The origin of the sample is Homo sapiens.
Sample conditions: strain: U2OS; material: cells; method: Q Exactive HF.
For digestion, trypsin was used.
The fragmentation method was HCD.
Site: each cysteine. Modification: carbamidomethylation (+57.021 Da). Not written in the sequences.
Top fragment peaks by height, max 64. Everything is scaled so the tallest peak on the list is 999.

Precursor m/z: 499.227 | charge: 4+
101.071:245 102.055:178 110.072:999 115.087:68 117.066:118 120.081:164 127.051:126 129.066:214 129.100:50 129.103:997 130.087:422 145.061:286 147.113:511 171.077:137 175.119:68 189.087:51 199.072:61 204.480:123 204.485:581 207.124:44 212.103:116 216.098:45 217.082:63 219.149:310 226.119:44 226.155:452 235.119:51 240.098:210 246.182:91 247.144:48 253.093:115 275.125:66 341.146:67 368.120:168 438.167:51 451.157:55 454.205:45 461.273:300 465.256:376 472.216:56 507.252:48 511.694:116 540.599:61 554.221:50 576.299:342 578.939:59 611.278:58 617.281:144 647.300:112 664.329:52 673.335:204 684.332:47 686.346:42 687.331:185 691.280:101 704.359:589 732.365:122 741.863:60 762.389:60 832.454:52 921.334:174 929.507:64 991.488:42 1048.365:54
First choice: (+43.01)-TDDHHGTEEPKQDTNVK
Posterior probability: 99%
Competing matches: nothing close
Chemical formula: C80H124N26O34; Matched intensity: 67%; Backbone bonds with an ion: 12 of 16; Source protein: Zinc finger protein 281 (ZNF281, Q9Y2X9); Species: Homo sapiens; Neutral mass: 1992.879 Da
Assigned peaks:
101.071  Q immonium
102.055  E immonium
110.072  H immonium
117.066  a(1)+
129.103  y(1)-H2O+
130.087  y(1)-NH3+
145.061  b(1)+
147.113  y(1)+
216.098  int TN
217.082  b(5)+++
226.155  int PK
246.182  y(2)+
253.093  int DH
275.125  int HH
368.120  int DDH
461.273  y(4)+
465.256  y(8)++
540.599  y(14)+++
576.299  y(5)+
578.939  y(15)+++
617.281  y(16)+++
664.329  y(12)-H2O++
673.335  y(12)++
684.332  int PKQDTN
686.346  y(6)-H2O+
687.331  y(6)-NH3+
704.359  y(6)+
741.863  y(13)++
832.454  y(7)+
929.507  y(8)+